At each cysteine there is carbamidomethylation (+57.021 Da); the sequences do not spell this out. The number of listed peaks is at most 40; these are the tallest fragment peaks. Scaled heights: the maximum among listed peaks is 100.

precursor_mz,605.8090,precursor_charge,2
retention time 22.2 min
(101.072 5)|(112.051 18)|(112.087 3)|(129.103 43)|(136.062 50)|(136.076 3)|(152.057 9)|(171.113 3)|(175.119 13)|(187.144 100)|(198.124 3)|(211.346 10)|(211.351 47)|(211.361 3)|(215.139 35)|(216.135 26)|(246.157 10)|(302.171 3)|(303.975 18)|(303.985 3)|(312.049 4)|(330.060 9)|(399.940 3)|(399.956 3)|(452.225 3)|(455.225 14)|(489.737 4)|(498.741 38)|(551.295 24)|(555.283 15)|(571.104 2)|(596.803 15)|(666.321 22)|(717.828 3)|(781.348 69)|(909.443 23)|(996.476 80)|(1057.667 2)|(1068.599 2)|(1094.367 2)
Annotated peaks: 175.119 = y1 | 452.225 = y3 | 551.295 = y4 | 666.321 = y5 | 781.348 = y6 | 909.443 = y7 | 455.225 = y7++ | 996.476 = y8 | 498.741 = y8++ | 555.283 = y9++ | 215.139 = b2 | 302.171 = b3 | 489.737 = y8-H2O++ | 187.144 = a2 | 596.803 = precursor-H2O++ | 198.124 = int SK-H2O | 216.135 = int SK | 112.087 = immonium R-NH3 | 136.076 = immonium Y
Assignment: TLSKDDVNYR
Match probability: 99%
Modified residues: none
Formula: C51H83N15O19
Precursor error: +3.7 ppm
Cleavages seen: 8 of 9
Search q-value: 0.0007
Residues whose order the peaks leave open: N8-Y9

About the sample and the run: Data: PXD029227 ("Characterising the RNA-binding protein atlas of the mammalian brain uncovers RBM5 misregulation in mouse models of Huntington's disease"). Species: Mus musculus. Conditions of this sample: material: brain hemisphere dissociated cells; genotype: wild type (R6/2 littermate); treatment: UV cross-linked (254 nm); extract: oligo(dT) pull-down of RNA-bound peptides; method: Q Exactive HF, C18 nanoLC, DDA. Proteins were digested with trypsin. Fragmentation method: HCD.